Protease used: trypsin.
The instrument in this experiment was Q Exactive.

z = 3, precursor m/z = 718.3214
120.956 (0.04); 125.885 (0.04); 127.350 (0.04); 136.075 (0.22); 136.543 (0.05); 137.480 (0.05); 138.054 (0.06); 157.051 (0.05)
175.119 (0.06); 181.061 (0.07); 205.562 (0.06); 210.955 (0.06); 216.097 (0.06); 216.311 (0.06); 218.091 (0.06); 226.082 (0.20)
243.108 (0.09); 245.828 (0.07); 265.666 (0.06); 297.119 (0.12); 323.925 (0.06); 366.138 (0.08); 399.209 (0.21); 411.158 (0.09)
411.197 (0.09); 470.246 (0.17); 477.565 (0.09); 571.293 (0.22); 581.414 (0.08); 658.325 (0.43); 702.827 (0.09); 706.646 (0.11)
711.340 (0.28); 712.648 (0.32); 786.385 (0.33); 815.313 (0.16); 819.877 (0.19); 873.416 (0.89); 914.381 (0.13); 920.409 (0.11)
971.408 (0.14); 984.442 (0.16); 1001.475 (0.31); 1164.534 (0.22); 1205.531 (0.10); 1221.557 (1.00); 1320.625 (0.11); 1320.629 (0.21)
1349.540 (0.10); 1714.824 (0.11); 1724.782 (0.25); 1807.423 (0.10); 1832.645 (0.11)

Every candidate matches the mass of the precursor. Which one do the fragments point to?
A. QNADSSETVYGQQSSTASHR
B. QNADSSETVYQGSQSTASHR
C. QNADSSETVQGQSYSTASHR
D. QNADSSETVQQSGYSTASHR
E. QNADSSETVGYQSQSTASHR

E fits best.

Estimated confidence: 99%
Identified fragments:
* 136.075 = imm. Y
* 175.119 = y1
* 216.097 = QS internal
* 226.082 = b2-NH3
* 243.108 = b2
* 297.119 = b3-NH3
* 399.209 = y3
* 411.158 = b4-H2O
* 470.246 = y4
* 571.293 = y5
* 658.325 = y6
* 702.827 = y13-NH3^2
* 711.340 = y13^2
* 712.648 = prec-NH3^3
* 786.385 = y7
* 815.313 = b8-H2O
* 873.416 = y8
* 914.381 = b9-H2O
* 920.409 = y17^2
* 971.408 = b10-H2O
* 984.442 = y9-NH3
* 1001.475 = y9
* 1164.534 = y10
* 1221.557 = y11
* 1320.629 = y12
* 1724.782 = y16